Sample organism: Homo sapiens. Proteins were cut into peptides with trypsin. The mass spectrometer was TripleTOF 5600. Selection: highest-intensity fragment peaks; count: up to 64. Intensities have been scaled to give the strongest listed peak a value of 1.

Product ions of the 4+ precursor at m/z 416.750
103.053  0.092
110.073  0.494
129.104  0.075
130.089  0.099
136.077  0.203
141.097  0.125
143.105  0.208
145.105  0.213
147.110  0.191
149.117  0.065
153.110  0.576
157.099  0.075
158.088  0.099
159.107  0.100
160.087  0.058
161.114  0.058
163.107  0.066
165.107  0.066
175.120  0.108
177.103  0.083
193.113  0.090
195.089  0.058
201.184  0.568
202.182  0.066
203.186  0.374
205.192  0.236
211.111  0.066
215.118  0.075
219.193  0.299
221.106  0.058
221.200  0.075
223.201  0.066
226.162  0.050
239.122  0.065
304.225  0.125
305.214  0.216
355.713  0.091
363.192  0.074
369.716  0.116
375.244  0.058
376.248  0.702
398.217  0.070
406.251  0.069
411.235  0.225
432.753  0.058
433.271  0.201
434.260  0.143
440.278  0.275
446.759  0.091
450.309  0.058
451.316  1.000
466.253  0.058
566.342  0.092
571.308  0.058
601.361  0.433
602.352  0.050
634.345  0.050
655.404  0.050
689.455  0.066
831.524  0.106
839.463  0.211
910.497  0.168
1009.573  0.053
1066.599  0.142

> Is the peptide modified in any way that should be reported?
Modified: yes (an iTRAQ 8-plex tag on the N-terminus and an iTRAQ 8-plex tag on K10).

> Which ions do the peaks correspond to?
* 451.316 = y1 +K(+304.21)
* 226.162 = y1++
* 655.404 = y3 +GF
* 376.248 = b1 +(+304.21)-A
* 601.361 = b3 +PQ
* 369.716 = b4++ +H
* 839.463 = b5 +T
* 910.497 = b6 +A
* 1009.573 = b7 +V
* 1066.599 = b8 +G
* 411.235 = b5-H2O++
* 110.073 = imm H
* 305.214 = whole tag

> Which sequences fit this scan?
(+304.21)-APQHTAVGFK(+304.21) (99%)